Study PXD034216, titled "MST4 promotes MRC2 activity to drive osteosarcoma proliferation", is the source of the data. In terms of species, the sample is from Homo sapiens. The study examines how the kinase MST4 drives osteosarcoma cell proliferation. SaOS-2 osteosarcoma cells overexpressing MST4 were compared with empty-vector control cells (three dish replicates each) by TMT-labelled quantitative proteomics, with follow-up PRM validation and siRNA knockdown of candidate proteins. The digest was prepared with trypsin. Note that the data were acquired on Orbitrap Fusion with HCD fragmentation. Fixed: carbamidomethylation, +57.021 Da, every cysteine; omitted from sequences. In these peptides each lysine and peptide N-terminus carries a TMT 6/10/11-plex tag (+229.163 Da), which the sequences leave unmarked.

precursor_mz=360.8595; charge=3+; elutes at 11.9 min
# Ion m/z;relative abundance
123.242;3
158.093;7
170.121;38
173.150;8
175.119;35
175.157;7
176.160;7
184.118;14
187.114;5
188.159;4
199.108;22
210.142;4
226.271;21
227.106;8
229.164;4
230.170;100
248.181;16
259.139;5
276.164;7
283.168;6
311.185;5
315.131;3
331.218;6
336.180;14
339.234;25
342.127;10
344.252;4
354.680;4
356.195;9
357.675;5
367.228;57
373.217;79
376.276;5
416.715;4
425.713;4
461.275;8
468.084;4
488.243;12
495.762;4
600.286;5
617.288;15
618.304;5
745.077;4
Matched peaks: {"y1": 175.119, "y2": 276.164, "y3": 373.217, "y3++": 187.114, "y4": 488.243, "y5": 617.288, "y6++": 357.675, "b1": 367.228, "b1++": 184.118, "b4++": 354.680, "y1-NH3": 158.093, "y2-NH3": 259.139, "y3-NH3": 356.195, "a1": 339.234, "PT internal": 199.108, "PED internal": 342.127, "tag ion": 230.170}
Best candidate: HPEDPTR
How sure: 0.99
Mods: only the fixed ones
Chemical formula: C43[13C]4H74N13[15N]O15
Calculated monoisotopic mass: 1079.5563 Da
Cleavages seen: 6 of 6
Source protein: Centromere protein K (CENPK, Q9BS16)
Location: 255-261
Neutral mass: 1079.557 Da